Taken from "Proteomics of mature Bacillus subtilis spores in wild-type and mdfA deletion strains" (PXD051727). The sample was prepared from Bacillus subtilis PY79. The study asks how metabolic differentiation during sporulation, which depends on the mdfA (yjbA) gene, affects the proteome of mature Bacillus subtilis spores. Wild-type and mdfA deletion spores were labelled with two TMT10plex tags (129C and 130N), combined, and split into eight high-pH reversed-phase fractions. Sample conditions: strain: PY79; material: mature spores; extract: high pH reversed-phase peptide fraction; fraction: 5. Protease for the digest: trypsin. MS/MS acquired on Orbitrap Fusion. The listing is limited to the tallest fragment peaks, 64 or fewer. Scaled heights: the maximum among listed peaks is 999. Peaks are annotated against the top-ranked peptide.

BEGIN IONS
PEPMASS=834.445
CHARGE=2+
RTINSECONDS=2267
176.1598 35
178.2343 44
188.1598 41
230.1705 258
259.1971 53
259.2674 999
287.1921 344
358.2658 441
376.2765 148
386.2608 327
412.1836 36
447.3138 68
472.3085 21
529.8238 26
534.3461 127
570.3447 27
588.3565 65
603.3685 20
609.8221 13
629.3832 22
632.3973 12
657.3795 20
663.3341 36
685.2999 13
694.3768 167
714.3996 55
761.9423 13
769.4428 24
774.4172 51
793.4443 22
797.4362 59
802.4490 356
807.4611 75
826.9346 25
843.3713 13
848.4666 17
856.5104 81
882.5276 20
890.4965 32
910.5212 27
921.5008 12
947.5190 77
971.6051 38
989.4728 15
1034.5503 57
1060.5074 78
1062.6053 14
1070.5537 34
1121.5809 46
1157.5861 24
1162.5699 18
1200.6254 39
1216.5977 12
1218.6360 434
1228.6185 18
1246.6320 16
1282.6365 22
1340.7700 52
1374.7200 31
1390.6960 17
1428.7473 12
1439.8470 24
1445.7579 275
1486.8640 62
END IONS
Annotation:
mz,ion
376.2765,y1
447.3138,y2
534.3461,y3
694.3768,y4
807.4611,y5
1282.6365,y10
287.1921,b1
386.2608,b2
570.3447,b4
657.3795,b5
714.3996,b6
890.4965,y6-CH4SO
947.5190,y7-CH4SO
1034.5503,y8-CH4SO
1121.5809,y9-CH4SO
1218.6360,y10-CH4SO
797.4362,b7-CH4SO
910.5212,b8-CH4SO
1070.5537,b9-CH4SO
1157.5861,b10-CH4SO
1228.6185,b11-CH4SO
259.1971,a1
358.2658,a2
629.3832,a5
802.4490,prec-CH4SO++
230.1705,intact tag
Proposed peptides:
1. [TMT6plex]-GVPSSGM[Oxidation]IC[Carbamidomethyl]SAK[TMT6plex], probability 0.99
Elemental formula: C64[13C]8H124N16[15N]2O22S2
Calculated mass: 1666.8788 Da
Matched intensity: 59%
Backbone bonds with an ion: 10 of 11
Protein match: Putative tRNA-binding protein YtpR (ytpR, O34943)
Position in protein: 162-173
Precursor neutral mass: 1666.875 Da
Residues the ladder does not order: P3-S4